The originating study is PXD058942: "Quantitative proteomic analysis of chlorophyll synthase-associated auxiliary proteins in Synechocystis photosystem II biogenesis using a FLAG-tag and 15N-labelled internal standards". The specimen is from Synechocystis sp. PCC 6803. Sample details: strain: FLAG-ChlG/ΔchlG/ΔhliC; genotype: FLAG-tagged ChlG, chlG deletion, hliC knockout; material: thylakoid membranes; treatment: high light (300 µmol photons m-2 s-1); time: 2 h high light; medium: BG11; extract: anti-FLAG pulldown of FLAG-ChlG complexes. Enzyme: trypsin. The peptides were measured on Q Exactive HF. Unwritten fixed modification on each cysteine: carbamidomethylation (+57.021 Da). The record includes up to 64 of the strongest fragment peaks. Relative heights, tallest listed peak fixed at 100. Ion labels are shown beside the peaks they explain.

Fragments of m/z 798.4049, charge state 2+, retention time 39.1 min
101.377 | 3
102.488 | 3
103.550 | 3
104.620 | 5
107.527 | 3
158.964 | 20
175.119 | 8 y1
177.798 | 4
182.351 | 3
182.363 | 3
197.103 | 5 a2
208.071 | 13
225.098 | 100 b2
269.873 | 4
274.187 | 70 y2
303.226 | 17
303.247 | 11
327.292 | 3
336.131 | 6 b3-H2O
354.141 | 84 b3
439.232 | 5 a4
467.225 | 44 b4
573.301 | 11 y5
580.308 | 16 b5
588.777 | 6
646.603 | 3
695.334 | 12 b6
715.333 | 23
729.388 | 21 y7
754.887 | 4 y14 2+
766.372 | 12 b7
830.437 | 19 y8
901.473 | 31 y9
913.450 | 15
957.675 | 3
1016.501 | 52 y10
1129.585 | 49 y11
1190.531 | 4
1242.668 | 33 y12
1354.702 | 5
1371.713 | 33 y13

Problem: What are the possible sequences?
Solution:
* SHEILDATGVSPDVR [99%]

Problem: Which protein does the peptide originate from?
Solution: Small ribosomal subunit protein uS13 (rpsM, P73299), residues 30 to 44.

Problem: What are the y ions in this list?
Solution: y1, y2, y5, y7, y8, y9, y10, y11, y12, y13 and y14.